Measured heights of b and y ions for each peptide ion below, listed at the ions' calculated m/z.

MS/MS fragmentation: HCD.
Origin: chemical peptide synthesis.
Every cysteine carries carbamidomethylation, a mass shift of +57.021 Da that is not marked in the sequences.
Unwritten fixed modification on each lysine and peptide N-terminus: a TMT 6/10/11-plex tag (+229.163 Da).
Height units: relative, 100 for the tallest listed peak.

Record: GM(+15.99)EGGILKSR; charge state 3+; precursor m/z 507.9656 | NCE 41
175.119 87.50 (y1)
262.151 16.66 (y2)
287.192 16.66 (b1)
310.208 5.21 (y3^2+)
366.750 12.50 (y4^2+)
423.292 4.17 (y5^2+)
434.227 9.38 (b2)
451.803 13.54 (y6^2+)
480.314 100.00 (y7^2+)
544.835 52.10 (y8^2+)
619.409 10.42 (y3)
630.873 5.21 (b8^2+)
677.313 20.84 (b5)
732.493 16.66 (y4)
790.397 7.29 (b6)
959.620 11.46 (y7)
1088.662 4.17 (y8)

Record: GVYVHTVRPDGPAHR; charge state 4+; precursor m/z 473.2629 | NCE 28
175.119 47.00 (y1)
240.638 5.00 (y4^2+)
269.148 3.00 (y5^2+)
287.192 4.00 (b1)
386.260 41.99 (b2)
393.229 10.00 (b5^2+)
414.887 27.00 (y11^3+)
443.753 6.00 (b6^2+)
451.921 26.00 (b10^3+)
453.239 5.00 (y8^2+)
480.268 11.00 (y4)
502.773 16.00 (y9^2+)
503.279 14.00 (b12^3+)
526.958 5.00 (b13^3+)
537.289 43.99 (y5)
549.323 96.00 (b3)
553.297 100.00 (y10^2+)
621.826 62.01 (y11^2+)
648.392 64.01 (b4)
671.360 13.00 (y12^2+)
749.369 12.00 (y7)
789.933 10.00 (b13^2+)

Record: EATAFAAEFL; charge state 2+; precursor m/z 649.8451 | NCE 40
132.102 8.00 (y1)
279.170 25.00 (y2)
359.213 13.00 (b1)
430.250 12.00 (b2)
531.298 26.00 (b3)
602.335 100.00 (b4)
749.403 85.99 (b5)
820.440 60.01 (b6)
891.477 28.00 (b7)
1020.520 13.00 (b8)

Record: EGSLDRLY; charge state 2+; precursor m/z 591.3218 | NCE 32
182.081 20.00 (y1)
295.165 8.00 (y2)
359.213 15.00 (b1)
416.234 5.00 (b2)
444.243 100.00 (b6^2+)
451.266 77.98 (y3)
500.785 23.00 (b7^2+)
503.266 23.00 (b3)
566.293 4.00 (y4)
616.350 37.99 (b4)
731.377 89.01 (b5)
766.409 5.00 (y6)
823.431 29.00 (y7)

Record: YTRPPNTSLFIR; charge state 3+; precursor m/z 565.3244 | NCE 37
175.119 85.99 (y1)
288.203 8.00 (y2)
325.695 20.00 (b3^2+)
393.234 18.99 (b1)
435.271 11.00 (y3)
474.269 5.00 (y8^2+)
479.769 5.00 (b6^2+)
494.281 15.00 (b2)
522.795 36.01 (y9^2+)
530.293 8.00 (b7^2+)
548.355 12.00 (y4)
573.809 29.00 (b8^2+)
630.351 77.98 (b9^2+)
635.388 20.00 (y5)
650.382 7.00 (b3)
651.370 15.00 (y11^2+)
703.885 100.00 (b10^2+)
736.435 28.00 (y6)
760.427 26.00 (b11^2+)
850.478 16.00 (y7)
947.531 24.00 (y8)
1044.584 39.99 (y9)
1259.695 6.00 (b9)
1406.763 4.00 (b10)

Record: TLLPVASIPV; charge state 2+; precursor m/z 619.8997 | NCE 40
215.139 83.01 (y2)
328.223 3.00 (y3)
331.218 9.00 (b1)
444.302 37.01 (b2)
557.386 100.00 (b3)
654.439 3.00 (b4)
753.507 14.00 (b5)
824.544 12.00 (b6)
911.576 10.00 (b7)

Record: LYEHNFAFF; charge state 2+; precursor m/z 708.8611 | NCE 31
166.086 2.00 (y1)
313.155 6.00 (y2)
343.254 3.00 (b1)
386.713 25.00 (b4^2+)
443.735 100.00 (b5^2+)
506.318 2.00 (b2)
517.269 64.01 (b6^2+)
552.787 52.98 (b7^2+)
626.322 5.00 (b8^2+)
635.360 17.00 (b3)
772.419 16.00 (b4)
886.462 6.00 (b5)
1033.530 3.00 (b6)
1104.568 4.00 (b7)